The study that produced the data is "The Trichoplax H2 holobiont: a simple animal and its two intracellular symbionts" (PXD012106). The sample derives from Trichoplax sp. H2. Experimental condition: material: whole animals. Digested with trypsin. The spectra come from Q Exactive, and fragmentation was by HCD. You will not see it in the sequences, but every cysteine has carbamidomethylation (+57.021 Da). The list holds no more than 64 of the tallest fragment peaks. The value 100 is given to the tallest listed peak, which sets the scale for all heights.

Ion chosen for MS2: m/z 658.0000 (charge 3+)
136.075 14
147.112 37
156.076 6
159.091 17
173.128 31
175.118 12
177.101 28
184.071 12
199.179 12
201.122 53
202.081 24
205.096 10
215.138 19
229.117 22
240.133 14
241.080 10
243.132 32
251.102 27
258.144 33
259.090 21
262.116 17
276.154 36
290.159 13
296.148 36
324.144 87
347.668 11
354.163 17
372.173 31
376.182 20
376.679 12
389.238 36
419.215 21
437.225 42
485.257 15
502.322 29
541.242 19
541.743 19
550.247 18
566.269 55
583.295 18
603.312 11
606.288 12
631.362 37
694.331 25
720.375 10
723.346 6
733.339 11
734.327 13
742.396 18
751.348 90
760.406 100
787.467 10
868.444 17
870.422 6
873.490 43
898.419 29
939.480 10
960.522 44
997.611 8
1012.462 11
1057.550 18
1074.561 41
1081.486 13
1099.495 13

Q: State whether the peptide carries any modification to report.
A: No reportable modification.

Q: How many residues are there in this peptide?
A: The peptide has 16 residues.

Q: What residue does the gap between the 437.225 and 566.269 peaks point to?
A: A residue mass of 129.043, that of glutamate (E), matches the observed gap of 129.044.

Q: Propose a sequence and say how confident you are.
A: HWIEQGFNSLEELLEK [near certain, 99%]

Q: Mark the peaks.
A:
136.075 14 ?
147.112 37 y1
156.076 6 ?
159.091 17 Imm-W
173.128 31 SL-CO internal
175.118 12 ?
177.101 28 GF-CO internal
184.071 12 NS-H2O internal
199.179 12 ?
201.122 53 SL internal
202.081 24 NS internal
205.096 10 GF internal
215.138 19 IE-CO internal
229.117 22 ?
240.133 14 ?
241.080 10 EE-H2O internal
243.132 32 IE internal
251.102 27 ?
258.144 33 y2-H2O
259.090 21 EE internal
262.116 17 FN internal
276.154 36 y2
290.159 13 ?
296.148 36 a2
324.144 87 b2
347.668 11 b5^2
354.163 17 LEE-H2O internal
372.173 31 LEE internal
376.182 20 b6^2
376.679 12 ?
389.238 36 y3
419.215 21 b3-H2O
437.225 42 b3
485.257 15 LEEL internal
502.322 29 y4
541.242 19 b9-H2O^2
541.743 19 b9-H2O^2 iso1
550.247 18 b9^2
566.269 55 b4
583.295 18 ?
603.312 11 ?
606.288 12 ?
631.362 37 y5
694.331 25 b5
720.375 10 ?
723.346 6 ?
733.339 11 b6-H2O
734.327 13 b6-NH3
742.396 18 y6-H2O
751.348 90 b6
760.406 100 y6
787.467 10 ?
868.444 17 ?
870.422 6 a7
873.490 43 y7
898.419 29 b7
939.480 10 ?
960.522 44 y8
997.611 8 ?
1012.462 11 b8
1057.550 18 ?
1074.561 41 y9
1081.486 13 b9-H2O
1099.495 13 b9